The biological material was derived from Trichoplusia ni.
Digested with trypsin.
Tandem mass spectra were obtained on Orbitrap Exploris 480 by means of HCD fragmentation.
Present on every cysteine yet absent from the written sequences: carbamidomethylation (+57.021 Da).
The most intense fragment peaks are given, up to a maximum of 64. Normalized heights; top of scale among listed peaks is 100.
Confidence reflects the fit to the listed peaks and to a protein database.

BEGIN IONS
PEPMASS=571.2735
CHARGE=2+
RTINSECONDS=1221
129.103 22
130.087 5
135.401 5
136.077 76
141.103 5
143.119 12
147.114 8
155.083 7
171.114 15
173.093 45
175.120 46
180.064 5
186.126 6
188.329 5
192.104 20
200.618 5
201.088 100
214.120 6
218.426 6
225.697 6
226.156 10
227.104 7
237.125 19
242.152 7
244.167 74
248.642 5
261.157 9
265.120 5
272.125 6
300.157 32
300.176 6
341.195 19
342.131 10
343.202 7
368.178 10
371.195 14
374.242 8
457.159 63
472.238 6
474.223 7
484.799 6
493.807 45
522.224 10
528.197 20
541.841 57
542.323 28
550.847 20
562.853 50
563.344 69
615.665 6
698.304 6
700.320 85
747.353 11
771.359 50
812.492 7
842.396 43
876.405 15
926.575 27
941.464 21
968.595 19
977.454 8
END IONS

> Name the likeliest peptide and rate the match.
AEVAAPEDDPK - secure, 99%

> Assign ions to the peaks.
147.114 y1 | 244.167 y2 | 474.223 y4 | 700.320 y6 | 771.359 y7 | 842.396 y8 | 941.464 y9 | 201.088 b2 | 300.157 b3 | 371.195 b4 | 129.103 y1-H2O | 130.087 y1-NH3 | 226.156 y2-H2O | 173.093 a2 | 343.202 a4 | 242.152 internal VAA | 342.131 internal PED | 457.159 internal PEDD

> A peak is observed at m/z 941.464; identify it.
The ion y9 gives the peak at m/z 941.464; it corresponds to the last 9 residues (VAAPEDDPK), charge 1+.

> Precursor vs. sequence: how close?
With a calculated m/z of 571.2722, the error comes to +2.2 ppm.